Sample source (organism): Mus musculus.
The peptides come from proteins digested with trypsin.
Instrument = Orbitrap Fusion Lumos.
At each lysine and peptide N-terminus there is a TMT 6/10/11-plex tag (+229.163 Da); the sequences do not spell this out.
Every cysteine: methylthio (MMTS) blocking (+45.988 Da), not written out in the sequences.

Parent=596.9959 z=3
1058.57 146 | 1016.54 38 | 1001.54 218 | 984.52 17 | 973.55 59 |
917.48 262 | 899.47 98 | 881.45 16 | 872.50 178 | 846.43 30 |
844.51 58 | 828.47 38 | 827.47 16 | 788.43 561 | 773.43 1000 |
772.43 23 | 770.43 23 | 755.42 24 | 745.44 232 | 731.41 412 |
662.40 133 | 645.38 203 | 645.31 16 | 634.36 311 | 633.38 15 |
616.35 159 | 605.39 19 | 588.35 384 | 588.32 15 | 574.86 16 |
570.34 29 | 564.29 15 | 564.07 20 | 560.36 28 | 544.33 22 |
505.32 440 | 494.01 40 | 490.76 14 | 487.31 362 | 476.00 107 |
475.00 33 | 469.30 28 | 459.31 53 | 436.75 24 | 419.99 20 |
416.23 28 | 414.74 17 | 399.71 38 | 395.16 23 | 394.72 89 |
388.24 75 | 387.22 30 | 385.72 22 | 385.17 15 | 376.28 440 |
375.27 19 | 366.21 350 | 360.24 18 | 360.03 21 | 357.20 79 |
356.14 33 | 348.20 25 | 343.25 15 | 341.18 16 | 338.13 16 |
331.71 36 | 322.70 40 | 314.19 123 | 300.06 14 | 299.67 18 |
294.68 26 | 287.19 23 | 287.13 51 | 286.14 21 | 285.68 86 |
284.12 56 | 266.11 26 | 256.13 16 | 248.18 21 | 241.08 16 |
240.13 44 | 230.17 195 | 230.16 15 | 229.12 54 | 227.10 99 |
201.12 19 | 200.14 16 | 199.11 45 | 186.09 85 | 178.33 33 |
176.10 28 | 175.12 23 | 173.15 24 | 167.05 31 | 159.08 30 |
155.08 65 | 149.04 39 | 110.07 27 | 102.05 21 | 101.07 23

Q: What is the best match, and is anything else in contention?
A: GTVTGQVQ(+0.98)GPEEK (near certain, 99%)

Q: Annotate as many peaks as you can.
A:
| m/z | ion |
|---|---|
| 101.07 | imm(Q) |
| 102.05 | imm(E) |
| 155.08 | int GP |
| 159.08 | int TG |
| 186.09 | int GQ |
| 199.11 | int PE-CO |
| 201.12 | int TV |
| 227.10 | int PE |
| 229.12 | int VQ(+0.98) |
| 230.17 | intact tag |
| 284.12 | int Q(+0.98)GP |
| 286.14 | int VQ(+0.98)G |
| 287.13 | int TGQ |
| 287.19 | b1 |
| 338.13 | int PEE-H2O |
| 356.14 | int PEE |
| 357.20 | y4-H2O^2+ |
| 360.24 | a2 |
| 366.21 | y4^2+ |
| 376.28 | y1 |
| 385.72 | y5-H2O^2+ |
| 388.24 | b2 |
| 394.72 | y5^2+ |
| 459.31 | a3 |
| 469.30 | b3-H2O |
| 487.31 | b3 |
| 505.32 | y2 |
| 560.36 | a4 |
| 564.29 | y8-NH3^2+ |
| 570.34 | b4-H2O |
| 588.35 | b4 |
| 616.35 | y3-H2O |
| 634.36 | y3 |
| 645.38 | b5 |
| 731.41 | y4 |
| 745.44 | a6 |
| 755.42 | b6-H2O |
| 770.43 | y5-H2O |
| 773.43 | b6 |
| 788.43 | y5 |
| 844.51 | a7 |
| 872.50 | b7 |
| 899.47 | y6-H2O |
| 917.48 | y6 |
| 973.55 | a8 |
| 984.52 | b8-NH3 |
| 1001.54 | b8 |
| 1016.54 | y7 |
| 1058.57 | b9 |